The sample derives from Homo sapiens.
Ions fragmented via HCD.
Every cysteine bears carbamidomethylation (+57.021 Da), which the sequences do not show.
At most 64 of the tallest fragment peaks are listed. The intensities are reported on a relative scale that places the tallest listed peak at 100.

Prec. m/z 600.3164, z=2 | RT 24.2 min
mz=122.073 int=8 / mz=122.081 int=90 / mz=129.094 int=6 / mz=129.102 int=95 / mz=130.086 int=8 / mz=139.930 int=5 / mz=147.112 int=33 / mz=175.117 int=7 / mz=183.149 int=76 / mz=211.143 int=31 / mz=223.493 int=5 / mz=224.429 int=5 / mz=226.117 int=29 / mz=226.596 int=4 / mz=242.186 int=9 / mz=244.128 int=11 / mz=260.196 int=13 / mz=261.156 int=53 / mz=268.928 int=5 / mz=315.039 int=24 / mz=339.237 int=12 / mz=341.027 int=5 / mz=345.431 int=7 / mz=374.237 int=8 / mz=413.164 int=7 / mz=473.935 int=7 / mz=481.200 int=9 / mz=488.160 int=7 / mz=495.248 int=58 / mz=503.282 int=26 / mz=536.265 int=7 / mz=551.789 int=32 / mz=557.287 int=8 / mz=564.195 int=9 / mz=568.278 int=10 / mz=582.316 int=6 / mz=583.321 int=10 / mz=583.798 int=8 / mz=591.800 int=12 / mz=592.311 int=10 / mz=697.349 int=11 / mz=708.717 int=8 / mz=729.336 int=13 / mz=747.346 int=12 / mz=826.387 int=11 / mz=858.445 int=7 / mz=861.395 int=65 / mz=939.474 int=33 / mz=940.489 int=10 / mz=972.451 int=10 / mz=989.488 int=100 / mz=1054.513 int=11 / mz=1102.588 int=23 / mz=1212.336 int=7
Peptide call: PLKNQ[+0.9840]DEINK (high); alternatively PLKN[+0.9840]QDEINK (very low)
PTMs: deamidation on Q5; Molecular formula: C51H86N14O19; Monoisotopic mass: 1198.6194 Da; Precursor error: -0.9 ppm; Observed mass: 1198.618 Da; Order taken from the database: none
Identified fragments, taking the likeliest candidate: {"129.10": "y1-18", "130.09": "y1-17", "147.11": "y1", "183.15": "a2", "211.14": "b2", "242.19": "internal LK", "244.13": "y2-17", "261.16": "y2", "339.24": "b3", "374.24": "y3", "488.16": "internal NQ[+0.9840]DE", "495.25": "y8(2+)", "503.28": "y4", "551.79": "y9(2+)", "582.32": "b5", "591.80": "precursor-17(2+)", "697.35": "b6", "729.34": "y6-18", "747.35": "y6", "826.39": "b7", "861.40": "y7", "939.47": "b8", "972.45": "y8-17", "989.49": "y8", "1102.59": "y9"}